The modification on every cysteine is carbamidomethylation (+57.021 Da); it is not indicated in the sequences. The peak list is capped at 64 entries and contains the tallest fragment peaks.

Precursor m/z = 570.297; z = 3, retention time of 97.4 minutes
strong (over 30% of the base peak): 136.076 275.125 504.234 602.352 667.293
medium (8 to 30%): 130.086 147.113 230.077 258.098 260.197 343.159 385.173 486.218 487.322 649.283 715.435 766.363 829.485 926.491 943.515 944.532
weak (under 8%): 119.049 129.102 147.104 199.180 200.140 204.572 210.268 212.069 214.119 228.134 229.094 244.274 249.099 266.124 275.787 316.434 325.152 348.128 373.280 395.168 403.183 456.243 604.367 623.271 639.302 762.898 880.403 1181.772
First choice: HHQTYVDNLNNLIK (probable)
PTMs: none; Chemical formula: C75H117N23O23; Matched intensity: 73%; Bond coverage: 9 of 13; Measured neutral mass: 1707.869 Da; Residues the ladder does not order: D7-N10
Identified fragments:
147.113	y1
260.197	y2
373.280	y3
487.322	y4
943.515	y8
275.125	b2
403.183	b3
504.234	b4
667.293	b5
766.363	b6
129.102	y1-H2O
130.086	y1-NH3
926.491	y8-NH3
385.173	b3-H2O
486.218	b4-H2O
649.283	b5-H2O
639.302	a5
200.140	int NL-CO
228.134	int NL
229.094	int NN
230.077	int DN
266.124	int HQ
343.159	int DNL
136.076	imm Y

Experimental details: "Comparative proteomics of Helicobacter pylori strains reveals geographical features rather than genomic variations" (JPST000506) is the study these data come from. Recorded for this sample: organism: Helicobacter pylori. Proteins were digested with trypsin.